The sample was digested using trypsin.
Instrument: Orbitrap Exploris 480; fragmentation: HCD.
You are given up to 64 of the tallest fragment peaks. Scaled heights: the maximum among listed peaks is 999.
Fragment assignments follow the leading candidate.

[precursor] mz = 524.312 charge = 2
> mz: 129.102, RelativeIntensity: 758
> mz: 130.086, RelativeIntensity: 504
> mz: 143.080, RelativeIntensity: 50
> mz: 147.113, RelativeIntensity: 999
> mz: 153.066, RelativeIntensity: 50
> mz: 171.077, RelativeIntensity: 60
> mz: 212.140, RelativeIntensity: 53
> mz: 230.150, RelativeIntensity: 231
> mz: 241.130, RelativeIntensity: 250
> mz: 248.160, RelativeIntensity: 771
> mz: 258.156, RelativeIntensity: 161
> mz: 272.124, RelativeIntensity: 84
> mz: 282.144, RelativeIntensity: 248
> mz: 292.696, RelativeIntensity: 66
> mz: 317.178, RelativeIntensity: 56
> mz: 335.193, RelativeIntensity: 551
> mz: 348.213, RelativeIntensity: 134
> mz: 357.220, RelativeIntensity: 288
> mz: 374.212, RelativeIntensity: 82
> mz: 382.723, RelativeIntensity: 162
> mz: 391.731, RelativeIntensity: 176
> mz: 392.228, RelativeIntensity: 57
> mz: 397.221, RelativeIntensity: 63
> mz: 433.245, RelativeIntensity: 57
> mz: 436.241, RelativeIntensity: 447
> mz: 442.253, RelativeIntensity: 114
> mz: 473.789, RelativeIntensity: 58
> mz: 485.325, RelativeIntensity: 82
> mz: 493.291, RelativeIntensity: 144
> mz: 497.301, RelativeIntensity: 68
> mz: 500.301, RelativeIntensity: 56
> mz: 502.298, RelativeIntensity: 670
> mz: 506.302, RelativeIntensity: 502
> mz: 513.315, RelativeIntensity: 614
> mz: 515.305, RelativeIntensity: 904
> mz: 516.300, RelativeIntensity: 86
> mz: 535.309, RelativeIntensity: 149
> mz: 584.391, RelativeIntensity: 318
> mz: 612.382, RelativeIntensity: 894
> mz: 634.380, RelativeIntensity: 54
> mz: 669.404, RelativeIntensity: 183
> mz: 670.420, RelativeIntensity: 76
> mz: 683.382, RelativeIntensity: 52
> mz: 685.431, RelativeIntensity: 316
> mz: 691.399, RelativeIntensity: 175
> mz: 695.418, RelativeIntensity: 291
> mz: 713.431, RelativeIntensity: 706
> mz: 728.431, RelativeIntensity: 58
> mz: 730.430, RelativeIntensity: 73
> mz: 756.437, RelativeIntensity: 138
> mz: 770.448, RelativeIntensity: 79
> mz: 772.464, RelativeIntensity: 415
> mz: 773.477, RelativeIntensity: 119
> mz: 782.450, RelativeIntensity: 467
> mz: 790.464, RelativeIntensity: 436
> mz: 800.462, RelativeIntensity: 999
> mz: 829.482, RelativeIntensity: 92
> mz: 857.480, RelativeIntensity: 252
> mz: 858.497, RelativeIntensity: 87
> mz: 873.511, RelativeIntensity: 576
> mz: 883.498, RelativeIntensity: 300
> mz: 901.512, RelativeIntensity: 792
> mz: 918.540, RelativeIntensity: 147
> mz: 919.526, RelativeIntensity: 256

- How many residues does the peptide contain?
  10 amino acid residues.

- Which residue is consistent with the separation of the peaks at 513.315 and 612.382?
  The spacing of 99.067 matches valine (V), whose residue mass is 99.068.

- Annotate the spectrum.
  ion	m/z
y1 +K	147.11
y2 +T	248.16
y3 +S	335.19
y4 +T	436.24
y5 +V	535.31
y6 +V	634.38
y7 +G	691.40
y8 +V	790.46
y9^2 +R	473.79
b2 +TR	258.16
b3 +V	357.22
b5 +GV	513.32
b6 +V	612.38
b7 +T	713.43
b8 +S	800.46
b9 +T	901.51
y1-H2O	129.10
y1-NH3	130.09
y2-H2O	230.15
y8-H2O	772.46
b2-NH3	241.13
b4-NH3	397.22
b7-H2O	695.42
b7-H2O^2	348.21
b8-H2O	782.45
b8-H2O^2	391.73
b9-H2O	883.50
b9-H2O^2	442.25
a6	584.39
a7	685.43
a9	873.51
p-H2O^2	515.31

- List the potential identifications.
  TRVGVVTSTK
Reliability: 99%
Alternative assignments: nothing close

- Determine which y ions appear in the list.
  y1, y2, y3, y4, y5, y6, y7, y8 and y9.